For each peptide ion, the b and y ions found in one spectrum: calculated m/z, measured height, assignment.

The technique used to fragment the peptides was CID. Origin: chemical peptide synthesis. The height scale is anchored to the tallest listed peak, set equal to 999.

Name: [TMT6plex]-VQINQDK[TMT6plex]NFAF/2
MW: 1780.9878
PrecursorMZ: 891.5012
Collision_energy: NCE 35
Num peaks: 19
329.239 110 b1
457.297 160 b2
570.381 80 b3
642.887 110 b7²⁺
663.356 10 y9²⁺
684.424 80 b4
699.909 360 b8²⁺
727.385 60 y10²⁺
773.443 599 b9²⁺
808.962 999 b10²⁺
812.483 90 b5
855.493 549 y5
927.510 559 b6
970.520 70 y6
1098.578 50 y7
1212.621 160 y8
1325.705 90 y9
1398.811 10 b8
1453.764 140 y10

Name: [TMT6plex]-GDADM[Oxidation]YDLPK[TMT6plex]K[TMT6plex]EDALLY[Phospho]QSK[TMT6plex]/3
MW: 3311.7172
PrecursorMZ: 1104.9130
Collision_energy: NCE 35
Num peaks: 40
376.276 80 y1
402.219 100 b2
463.308 50 y2
473.256 80 b3
474.244 30 y5²⁺
588.283 350 b4
591.366 50 y3
688.339 40 y9²⁺
735.318 20 b5
790.905 30 b10²⁺
834.396 120 y4
866.968 90 y10²⁺
898.381 60 b6
947.480 180 y5
969.534 70 b11²⁺
1013.408 639 b7
1034.055 240 b12²⁺
1045.597 360 y11²⁺
1060.564 619 y6
1091.569 320 b13²⁺
1094.123 90 y12²⁺
1126.492 120 b8
1131.601 699 y7
1150.665 999 y13²⁺
1183.630 130 b15²⁺
1208.179 60 y14²⁺
1223.545 20 b9
1240.172 70 b16²⁺
1246.628 110 y8
1289.710 40 y15²⁺
1361.686 40 b17²⁺
1363.228 250 y16²⁺
1375.671 80 y9
1420.742 40 y17²⁺
1425.716 50 b18²⁺
1456.260 160 y18²⁺
1469.232 20 b19²⁺
1513.774 50 y19²⁺
1580.803 40 b10
1732.929 20 y10

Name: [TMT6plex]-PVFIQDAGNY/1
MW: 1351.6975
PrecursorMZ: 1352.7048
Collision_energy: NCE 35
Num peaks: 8
426.291 100 b2
573.360 270 b3
686.444 280 b4
814.502 230 b5
929.529 999 b6
1000.567 350 b7
1057.588 190 b8
1171.631 450 b9

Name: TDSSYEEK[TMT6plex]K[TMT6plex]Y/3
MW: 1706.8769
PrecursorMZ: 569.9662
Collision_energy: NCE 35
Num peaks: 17
182.081 25 y1
217.082 114 b2
304.114 25 b3
391.146 25 b4
448.802 240 y3²⁺
513.323 164 y4²⁺
539.339 291 y2
554.209 76 b5
577.845 480 y5²⁺
585.280 152 b8²⁺
659.376 405 y6²⁺
683.252 38 b6
702.892 291 y7²⁺
746.408 999 y8²⁺
763.909 177 b9²⁺
803.922 13 y9²⁺
812.294 25 b7